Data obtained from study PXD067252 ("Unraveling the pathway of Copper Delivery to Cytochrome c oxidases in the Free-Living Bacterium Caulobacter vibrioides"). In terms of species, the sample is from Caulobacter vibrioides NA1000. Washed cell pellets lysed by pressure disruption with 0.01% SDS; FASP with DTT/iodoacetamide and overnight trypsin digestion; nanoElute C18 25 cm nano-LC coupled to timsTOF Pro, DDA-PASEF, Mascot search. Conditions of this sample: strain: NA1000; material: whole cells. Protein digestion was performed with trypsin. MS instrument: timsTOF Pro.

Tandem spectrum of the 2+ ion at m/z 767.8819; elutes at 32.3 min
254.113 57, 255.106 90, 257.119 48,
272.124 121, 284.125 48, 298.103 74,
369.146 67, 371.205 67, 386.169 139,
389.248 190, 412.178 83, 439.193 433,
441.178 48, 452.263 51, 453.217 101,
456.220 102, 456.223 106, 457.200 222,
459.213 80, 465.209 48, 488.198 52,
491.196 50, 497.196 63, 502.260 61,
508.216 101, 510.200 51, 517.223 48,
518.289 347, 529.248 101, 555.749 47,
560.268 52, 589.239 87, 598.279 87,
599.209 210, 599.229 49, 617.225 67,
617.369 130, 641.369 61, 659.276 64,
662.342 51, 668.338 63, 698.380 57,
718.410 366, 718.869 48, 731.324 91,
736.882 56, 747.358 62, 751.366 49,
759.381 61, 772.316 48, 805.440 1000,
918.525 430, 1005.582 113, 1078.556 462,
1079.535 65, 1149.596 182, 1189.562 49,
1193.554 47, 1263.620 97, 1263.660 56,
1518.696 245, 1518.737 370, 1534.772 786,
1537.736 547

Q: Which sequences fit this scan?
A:
1) EAANAC[Carbamidomethyl]LSTVETLR	0.99

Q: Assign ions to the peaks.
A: b3-H2O (254.113), b3 (272.124), b4-NH3 (369.146), b4 (386.169), y3 (389.248), b5-H2O (439.193), b5 (457.200), y4 (518.289), a6 (589.239), b6-H2O (599.229), b6 (617.225), y5 (617.369), y6 (718.410), prec-NH3++ (759.381), y7 (805.440), y8 (918.525), y9 (1078.556), y10 (1149.596), y11 (1263.620)

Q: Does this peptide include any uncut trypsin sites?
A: No site was missed.

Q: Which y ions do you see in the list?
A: y3, y4, y5, y6, y7, y8, y9, y10 and y11.